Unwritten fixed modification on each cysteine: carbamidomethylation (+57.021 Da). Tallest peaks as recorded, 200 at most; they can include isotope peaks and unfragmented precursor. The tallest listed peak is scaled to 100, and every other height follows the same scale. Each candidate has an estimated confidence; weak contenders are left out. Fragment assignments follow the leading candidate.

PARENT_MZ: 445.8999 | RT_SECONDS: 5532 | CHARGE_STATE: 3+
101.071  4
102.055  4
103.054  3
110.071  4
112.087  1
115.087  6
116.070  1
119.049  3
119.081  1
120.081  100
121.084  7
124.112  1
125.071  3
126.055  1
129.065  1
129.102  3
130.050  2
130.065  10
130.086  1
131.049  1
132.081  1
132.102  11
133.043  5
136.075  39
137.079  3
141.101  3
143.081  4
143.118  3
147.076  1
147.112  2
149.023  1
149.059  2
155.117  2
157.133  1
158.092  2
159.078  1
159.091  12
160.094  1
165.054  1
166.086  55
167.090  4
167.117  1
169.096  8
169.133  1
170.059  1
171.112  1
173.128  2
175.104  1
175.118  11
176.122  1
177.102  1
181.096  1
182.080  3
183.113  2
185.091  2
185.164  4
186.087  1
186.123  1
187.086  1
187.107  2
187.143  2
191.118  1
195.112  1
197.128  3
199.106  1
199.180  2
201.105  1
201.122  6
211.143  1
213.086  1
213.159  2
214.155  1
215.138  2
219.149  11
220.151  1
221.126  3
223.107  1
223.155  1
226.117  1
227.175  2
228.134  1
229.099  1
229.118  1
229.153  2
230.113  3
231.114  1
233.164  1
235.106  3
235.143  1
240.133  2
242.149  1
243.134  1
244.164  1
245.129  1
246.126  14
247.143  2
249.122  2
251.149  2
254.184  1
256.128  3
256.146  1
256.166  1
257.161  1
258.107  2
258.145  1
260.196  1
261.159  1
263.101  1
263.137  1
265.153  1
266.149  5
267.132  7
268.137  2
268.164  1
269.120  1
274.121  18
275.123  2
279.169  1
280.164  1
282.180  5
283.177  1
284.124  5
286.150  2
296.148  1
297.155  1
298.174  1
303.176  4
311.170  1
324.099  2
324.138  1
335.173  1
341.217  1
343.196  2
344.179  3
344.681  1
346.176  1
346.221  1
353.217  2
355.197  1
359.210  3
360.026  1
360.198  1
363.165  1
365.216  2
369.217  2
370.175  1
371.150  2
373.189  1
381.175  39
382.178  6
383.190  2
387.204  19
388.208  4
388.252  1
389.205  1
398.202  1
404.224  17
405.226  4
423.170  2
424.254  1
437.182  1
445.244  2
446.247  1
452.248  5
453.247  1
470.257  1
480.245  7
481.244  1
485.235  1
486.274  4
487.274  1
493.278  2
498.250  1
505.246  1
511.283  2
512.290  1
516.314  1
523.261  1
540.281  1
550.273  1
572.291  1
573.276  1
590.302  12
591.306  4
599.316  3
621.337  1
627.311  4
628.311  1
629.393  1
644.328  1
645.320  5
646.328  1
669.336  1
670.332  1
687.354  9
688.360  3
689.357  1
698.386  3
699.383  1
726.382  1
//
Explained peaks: 101.071 imm Q, 112.087 imm R-NH3, 133.043 a1, 136.075 imm Y, 137.079 imm Y M+1, 158.092 y1-NH3, 159.091 imm W, 160.094 imm W M+1, 175.118 y1, 176.122 y1 M+1, 246.126 a2, 274.121 b2, 275.123 b2 M+1, 286.150 y2-NH3, 303.176 y2, 335.173 y5-H2O++, 344.179 y5++, 344.681 y5++ M+1, 359.210 a3, 387.204 b3, 388.208 b3 M+1, 404.224 y3, 405.226 y3 M+1, 486.274 b4, 487.274 b4 M+1, 572.291 y4-H2O, 573.276 y4-NH3, 590.302 y4, 591.306 y4 M+1, 687.354 y5, 688.360 y5 M+1, 689.357 y5 M+2
First choice: CLIVYPWTQR (confidence 0.99)
Modifications: only the fixed ones; Elemental formula: C62H94N16O15S; Precursor mass error: -2.0 ppm; Explained intensity: 29%; Bond coverage: 8 of 9; Observed mass: 1334.678 Da

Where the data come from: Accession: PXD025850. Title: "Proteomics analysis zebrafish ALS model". Origin (species): Danio rerio. Experimental condition: material: whole larvae; time: 6 days post fertilization. The protein sample was treated with trypsin for digestion. These spectra were measured on Q Exactive.